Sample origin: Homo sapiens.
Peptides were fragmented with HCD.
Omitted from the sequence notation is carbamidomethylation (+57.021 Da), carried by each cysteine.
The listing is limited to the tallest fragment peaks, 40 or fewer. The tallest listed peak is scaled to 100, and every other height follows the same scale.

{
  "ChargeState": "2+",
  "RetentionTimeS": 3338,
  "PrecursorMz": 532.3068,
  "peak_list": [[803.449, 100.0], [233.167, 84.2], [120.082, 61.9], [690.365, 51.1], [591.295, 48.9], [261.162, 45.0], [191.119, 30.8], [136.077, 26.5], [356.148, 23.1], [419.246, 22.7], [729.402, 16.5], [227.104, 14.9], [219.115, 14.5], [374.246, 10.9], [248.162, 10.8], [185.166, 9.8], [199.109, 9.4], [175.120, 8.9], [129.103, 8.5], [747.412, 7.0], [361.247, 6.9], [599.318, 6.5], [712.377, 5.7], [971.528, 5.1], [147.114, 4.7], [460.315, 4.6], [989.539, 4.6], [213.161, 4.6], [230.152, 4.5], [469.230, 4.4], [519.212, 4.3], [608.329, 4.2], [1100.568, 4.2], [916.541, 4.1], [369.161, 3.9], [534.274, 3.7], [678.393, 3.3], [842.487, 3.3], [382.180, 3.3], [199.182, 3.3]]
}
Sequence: FILVGDLMR
Estimated confidence: 99%
Molecular formula: C49H82N12O12S; Monoisotopic mass: 1062.5896 Da; Precursor error: +8.9 ppm; Bonds covered: 7 of 8; Protein match: DNA damage-binding protein 1 (DDB1, Q16531); Protein's organism: Homo sapiens; Neutral mass: 1062.599 Da
Labelled peaks:
- 120.082: imm(F)
- 175.120: y1
- 185.166: LV-CO internal
- 213.161: LV internal
- 233.167: a2
- 261.162: b2
- 374.246: b3
- 419.246: y3
- 534.274: y4
- 591.295: y5
- 690.365: y6
- 803.449: y7
- 916.541: y8